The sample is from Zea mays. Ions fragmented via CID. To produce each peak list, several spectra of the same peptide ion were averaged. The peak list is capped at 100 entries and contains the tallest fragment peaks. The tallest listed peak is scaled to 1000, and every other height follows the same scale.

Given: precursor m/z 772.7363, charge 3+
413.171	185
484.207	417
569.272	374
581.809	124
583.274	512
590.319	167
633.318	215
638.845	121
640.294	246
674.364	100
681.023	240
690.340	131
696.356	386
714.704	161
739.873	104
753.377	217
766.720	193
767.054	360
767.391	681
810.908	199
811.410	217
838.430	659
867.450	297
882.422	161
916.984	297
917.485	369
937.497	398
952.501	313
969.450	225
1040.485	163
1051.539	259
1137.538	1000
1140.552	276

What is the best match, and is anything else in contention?
SSTHAVLAAVNKPASELSSYQR
Confidence in the match: 99%
Runners-up: nothing close

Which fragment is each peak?
1137.538: y10; 767.391: b8; 838.430: b9; 583.274: b6; 484.207: b5; 937.497: b10; 696.356: b7; 569.272: y10++; 917.485: y17++ iso1; 767.054: precursor-NH3+++; 952.501: y18++; 867.450: y16++; 916.984: y17++; 1051.539: b11; 640.294: y5; 681.023: y19+++; 969.450: y8; 753.377: y6; 811.410: y15++ iso1; 633.318: y11++; 810.908: y15++; 766.720: precursor-H2O+++; 413.171: b4; 590.319: b12++; 1040.485: y9; 882.422: y7; 714.704: y20+++; 690.340: y12++; 581.809: b12-NH3++; 638.845: b13++; 739.873: y13++; 674.364: b14++